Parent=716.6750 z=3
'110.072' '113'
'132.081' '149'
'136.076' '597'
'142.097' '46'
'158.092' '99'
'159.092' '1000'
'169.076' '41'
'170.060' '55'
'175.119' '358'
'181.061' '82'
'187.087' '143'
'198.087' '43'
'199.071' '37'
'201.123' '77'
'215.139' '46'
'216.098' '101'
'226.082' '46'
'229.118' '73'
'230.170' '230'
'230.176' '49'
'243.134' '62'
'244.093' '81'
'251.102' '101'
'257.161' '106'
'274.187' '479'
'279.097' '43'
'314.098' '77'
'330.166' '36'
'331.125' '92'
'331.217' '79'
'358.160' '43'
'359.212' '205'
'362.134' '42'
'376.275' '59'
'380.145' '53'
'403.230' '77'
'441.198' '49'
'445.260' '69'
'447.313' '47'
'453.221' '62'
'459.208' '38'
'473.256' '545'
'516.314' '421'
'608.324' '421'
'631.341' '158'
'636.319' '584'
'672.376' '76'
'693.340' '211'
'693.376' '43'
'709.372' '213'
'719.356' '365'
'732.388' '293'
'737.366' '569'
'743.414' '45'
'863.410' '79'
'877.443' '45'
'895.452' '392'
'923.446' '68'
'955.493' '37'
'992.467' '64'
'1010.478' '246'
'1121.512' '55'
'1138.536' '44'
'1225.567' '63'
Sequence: (+229.16)-ENYTWSQDYTDLEVR
Match confidence: very strong
Mods: a TMT 6/10/11-plex tag on the N-terminus | Chemical formula: C92[13C]4H139N22[15N]O33 | Calculated monoisotopic mass: 2147.0010 Da | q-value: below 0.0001 | Source protein: NudC domain-containing protein 3 (NUDCD3, Q8IVD9) | Residues: 188-202 | Order not fixed by the main ion series: none
Matched peaks: 175.119 [y1+], 274.187 [y2+], 403.230 [y3+], 516.314 [y4+], 631.341 [y5+], 732.388 [y6+], 895.452 [y7+], 1225.567 [y10+], 359.212 [b1+], 473.256 [b2+], 636.319 [b3+], 737.366 [b4+], 923.446 [b5+], 1010.478 [b6+], 1138.536 [b7+], 158.092 [y1-NH3+], 257.161 [y2-NH3+], 877.443 [y7-H2O+], 719.356 [b4-H2O+], 992.467 [b6-H2O+], 1121.512 [b7-NH3+], 331.217 [a1+], 445.260 [a2+], 608.324 [a3+], 709.372 [a4+], 198.087 [internal SQ-H2O], 201.123 [internal DL-CO], 215.139 [internal LE-CO], 216.098 [internal SQ], 229.118 [internal DL], 243.134 [internal LE], 244.093 [internal QD], 251.102 [internal DY-CO], 279.097 [internal DY], 330.166 [internal TDL], 331.125 [internal SQD], 358.160 [internal DLE], 362.134 [internal DYT-H2O], 380.145 [internal DYT], 459.208 [internal TDLE], 136.076 [Y immonium], 159.092 [W immonium], 230.170 [cleaved tag]

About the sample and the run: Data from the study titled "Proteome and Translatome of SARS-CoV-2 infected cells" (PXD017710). Taxonomy: Homo sapiens. Sample details: run type: fraction series; material: cells; fraction: 2. For digestion, trypsin was used. The spectra come from Q Exactive HF, and fragmentation was by HCD.